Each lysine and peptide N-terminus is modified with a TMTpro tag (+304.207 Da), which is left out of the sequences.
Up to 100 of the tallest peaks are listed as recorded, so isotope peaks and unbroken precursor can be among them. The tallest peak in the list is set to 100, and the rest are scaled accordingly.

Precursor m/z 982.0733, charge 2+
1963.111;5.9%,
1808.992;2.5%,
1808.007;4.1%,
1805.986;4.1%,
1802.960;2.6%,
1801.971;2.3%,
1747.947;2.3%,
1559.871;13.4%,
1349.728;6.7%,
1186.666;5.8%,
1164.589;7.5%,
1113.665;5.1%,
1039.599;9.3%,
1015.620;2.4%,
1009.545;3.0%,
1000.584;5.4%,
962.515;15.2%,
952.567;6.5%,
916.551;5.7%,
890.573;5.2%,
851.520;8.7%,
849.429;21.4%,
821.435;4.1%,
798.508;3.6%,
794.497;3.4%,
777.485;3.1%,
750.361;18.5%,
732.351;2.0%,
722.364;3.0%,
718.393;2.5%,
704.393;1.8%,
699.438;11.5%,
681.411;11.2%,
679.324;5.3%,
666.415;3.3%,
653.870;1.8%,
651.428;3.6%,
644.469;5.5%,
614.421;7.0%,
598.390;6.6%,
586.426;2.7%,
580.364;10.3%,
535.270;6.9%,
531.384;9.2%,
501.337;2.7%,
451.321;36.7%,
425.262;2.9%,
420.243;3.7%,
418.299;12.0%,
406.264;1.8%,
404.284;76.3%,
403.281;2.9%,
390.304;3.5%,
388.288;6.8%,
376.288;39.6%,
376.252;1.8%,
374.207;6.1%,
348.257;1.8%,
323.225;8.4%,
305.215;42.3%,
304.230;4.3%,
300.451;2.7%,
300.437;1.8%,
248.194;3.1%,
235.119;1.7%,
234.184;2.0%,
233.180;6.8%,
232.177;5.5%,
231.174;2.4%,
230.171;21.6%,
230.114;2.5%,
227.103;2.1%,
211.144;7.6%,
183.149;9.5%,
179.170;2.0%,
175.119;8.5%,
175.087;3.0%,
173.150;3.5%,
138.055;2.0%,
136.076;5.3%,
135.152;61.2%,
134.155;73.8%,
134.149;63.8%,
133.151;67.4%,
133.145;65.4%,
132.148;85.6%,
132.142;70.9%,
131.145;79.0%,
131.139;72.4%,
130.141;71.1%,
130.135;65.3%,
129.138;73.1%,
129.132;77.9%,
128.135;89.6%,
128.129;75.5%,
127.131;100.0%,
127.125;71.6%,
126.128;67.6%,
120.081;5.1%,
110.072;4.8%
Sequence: VPIYFSTGLTEK
P(correct): 99%
Alternatives: none in contention
PTMs: only the fixed ones | Precursor error: -0.1 ppm | Matched intensity: 83% | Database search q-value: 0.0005 | From protein: Integrator complex subunit 11 (INTS11, Q5TA45) | Location: 263-274 | Organism: Homo sapiens | Precursor neutral mass: 1962.132 Da
Fragment matches: 120.081 = imm(F) | 126.128 = tag reporter | 127.125 = tag reporter | 127.131 = tag reporter | 128.129 = tag reporter | 128.135 = tag reporter | 129.132 = tag reporter | 129.138 = tag reporter | 130.135 = tag reporter | 130.141 = tag reporter | 131.139 = tag reporter | 131.145 = tag reporter | 132.142 = tag reporter | 132.148 = tag reporter | 133.145 = tag reporter | 133.151 = tag reporter | 134.149 = tag reporter | 134.155 = tag reporter | 135.152 = tag reporter | 136.076 = imm(Y) | 305.215 = cleaved tag | 374.207 = internal PIY | 376.288 = a1 | 404.284 = b1 | 451.321 = y1 | 501.337 = b2 | 580.364 = y2 | 586.426 = a3 | 614.421 = b3 | 681.411 = y3 | 777.485 = b4 | 794.497 = y4 | 851.520 = y5 | 952.567 = y6 | 1039.599 = y7 | 1186.666 = y8 | 1349.728 = y9 | 1559.871 = y11

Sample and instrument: Sample species: Homo sapiens. The digestion used trypsin. The mass spectrometer used for acquisition was Q Exactive HF-X. The software merged each recognised isotope cluster into one peak at charge 1.